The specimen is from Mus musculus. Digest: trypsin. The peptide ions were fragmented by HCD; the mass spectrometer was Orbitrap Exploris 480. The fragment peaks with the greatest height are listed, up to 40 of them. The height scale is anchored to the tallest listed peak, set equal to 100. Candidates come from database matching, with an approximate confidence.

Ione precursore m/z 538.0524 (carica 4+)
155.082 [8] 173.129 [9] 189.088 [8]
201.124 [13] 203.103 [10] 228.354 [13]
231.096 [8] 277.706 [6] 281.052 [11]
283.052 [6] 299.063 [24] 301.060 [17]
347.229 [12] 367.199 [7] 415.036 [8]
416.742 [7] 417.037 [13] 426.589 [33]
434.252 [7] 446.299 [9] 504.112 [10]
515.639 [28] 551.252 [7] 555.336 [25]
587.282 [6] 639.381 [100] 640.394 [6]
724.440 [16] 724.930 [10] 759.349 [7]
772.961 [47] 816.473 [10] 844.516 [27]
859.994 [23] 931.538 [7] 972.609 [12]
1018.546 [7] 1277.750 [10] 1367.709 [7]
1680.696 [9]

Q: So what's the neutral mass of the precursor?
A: The m/z less the proton mass (1.00728), all multiplied by 4, is 2148.180 Da.

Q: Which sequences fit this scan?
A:
- ISTESSPGLPAHKGELVVSLK, 0.99

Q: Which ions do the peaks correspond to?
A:
PG internal: 155.082
a2: 173.129
ST internal: 189.088
b2: 201.124
TE-CO internal: 203.103
TE internal: 231.096
y3: 347.229
y12^3: 426.589
PAHK internal: 434.252
y4: 446.299
y15^3: 515.639
y10^2: 555.336
y12^2: 639.381
y14^2: 724.440
b8: 759.349
y15^2: 772.961
y16^2: 816.473
y8: 844.516
y17^2: 859.994
y9: 972.609
y20^2: 1018.546
y12: 1277.750

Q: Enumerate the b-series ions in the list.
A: b2 and b8.

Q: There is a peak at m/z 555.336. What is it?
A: The peak at m/z 555.336 belongs to y10^2, i.e. the last 10 residues (HKGELVVSLK), charge 2+.